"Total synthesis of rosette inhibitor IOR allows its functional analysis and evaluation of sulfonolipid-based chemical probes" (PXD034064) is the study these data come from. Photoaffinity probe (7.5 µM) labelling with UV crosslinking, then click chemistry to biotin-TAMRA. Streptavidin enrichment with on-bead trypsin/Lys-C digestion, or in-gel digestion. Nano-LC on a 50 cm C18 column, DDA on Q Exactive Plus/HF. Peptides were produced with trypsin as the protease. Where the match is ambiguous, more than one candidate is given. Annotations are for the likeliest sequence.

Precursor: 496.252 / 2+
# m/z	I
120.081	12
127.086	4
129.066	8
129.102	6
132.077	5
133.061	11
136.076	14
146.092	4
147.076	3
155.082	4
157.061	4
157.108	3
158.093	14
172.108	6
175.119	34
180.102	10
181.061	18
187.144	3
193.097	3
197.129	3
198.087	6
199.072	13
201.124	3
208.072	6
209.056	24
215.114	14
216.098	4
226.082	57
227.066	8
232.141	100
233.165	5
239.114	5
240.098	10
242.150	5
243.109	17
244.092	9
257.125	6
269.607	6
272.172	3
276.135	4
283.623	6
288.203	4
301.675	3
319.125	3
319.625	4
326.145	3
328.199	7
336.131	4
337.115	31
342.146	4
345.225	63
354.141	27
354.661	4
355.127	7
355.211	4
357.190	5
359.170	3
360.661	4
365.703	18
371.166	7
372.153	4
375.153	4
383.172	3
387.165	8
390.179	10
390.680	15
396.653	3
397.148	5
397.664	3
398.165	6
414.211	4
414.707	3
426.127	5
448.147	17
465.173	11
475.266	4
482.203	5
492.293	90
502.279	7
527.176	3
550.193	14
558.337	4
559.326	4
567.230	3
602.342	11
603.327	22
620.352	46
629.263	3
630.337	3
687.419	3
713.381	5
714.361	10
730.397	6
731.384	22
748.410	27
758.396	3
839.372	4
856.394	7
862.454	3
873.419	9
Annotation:
120.081	Imm-F
157.108	y1-H2O
158.093	y1-NH3
175.119	y1
215.114	y2-NH3
216.098	a2
226.082	b2-H2O
227.066	b2-NH3
232.141	y2
243.109	int NQ
244.092	b2
257.125	int QQ
276.135	int QF
328.199	y3-NH3
345.225	y3
354.141	b3-H2O
355.127	b3-NH3
371.166	int NQQ
372.153	b3
475.266	y4-NH3
482.203	b4-H2O
492.293	y4
603.327	y5-NH3
620.352	y5
629.263	b5-H2O
731.384	y6-NH3
748.410	y6
862.454	y7
Suggested sequence: ENQQFLGR
ID confidence: almost certain
Calculated monoisotopic mass: 990.4883 Da
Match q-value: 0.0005
Species: Salpingoeca rosetta
Order not shown by the fragments: none